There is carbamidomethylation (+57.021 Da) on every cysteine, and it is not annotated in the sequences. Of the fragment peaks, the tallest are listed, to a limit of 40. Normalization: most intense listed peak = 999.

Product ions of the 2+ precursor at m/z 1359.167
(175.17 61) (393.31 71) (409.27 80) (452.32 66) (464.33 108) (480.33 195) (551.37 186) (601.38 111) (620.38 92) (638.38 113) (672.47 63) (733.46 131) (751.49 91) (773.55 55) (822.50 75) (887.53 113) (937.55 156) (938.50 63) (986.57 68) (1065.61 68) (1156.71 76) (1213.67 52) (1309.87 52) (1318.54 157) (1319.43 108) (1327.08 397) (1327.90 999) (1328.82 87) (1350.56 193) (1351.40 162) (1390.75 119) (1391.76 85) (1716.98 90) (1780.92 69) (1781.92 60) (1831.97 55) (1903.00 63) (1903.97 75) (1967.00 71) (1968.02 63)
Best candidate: LASHAASIADQFDAM[Dioxidation]GLVNTAHAFAR
Match probability: 90%
Alternative assignments: nothing close
Formula: C117H181N35O38S
Monoisotopic mass: 2716.3027 Da
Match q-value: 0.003
From protein: RNA-editing substrate-binding complex 6 protein domain-containing protein (Tb05.26K5.120, Q57ZX7)
Protein positions: 393-418
Species: Trypanosoma brucei
Precursor neutral mass: 2716.319 Da
Stretches of unproven order: L1-H4, F12-D13, A14-M15, G16-L17, F24-A25
What each peak is:
175.17 y1
393.31 y3
409.27 b4
452.32 a5
464.33 y4
480.33 b5
551.37 b6
601.38 y5
620.38 b7-H2O
638.38 b7
672.47 y6
733.46 b8-H2O
751.49 b8
773.55 y7
822.50 b9
887.53 y8
937.55 b10
938.50 b10 M+1
986.57 y9
1065.61 b11
1156.71 y11
1309.87 b13-H2O
1327.90 b13
1328.82 b13 M+1
1350.56 parent-H2O^2
1390.75 y13
1391.76 y13 M+1
1780.92 y16
1781.92 y16 M+1
1967.00 y18
1968.02 y18 M+1

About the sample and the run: Species of origin: Trypanosoma brucei. Peptides were produced with trypsin as the protease. Acquisition: HCD on Orbitrap Fusion Lumos. Fragments were measured at unit resolution, so match them within 0.5 m/z.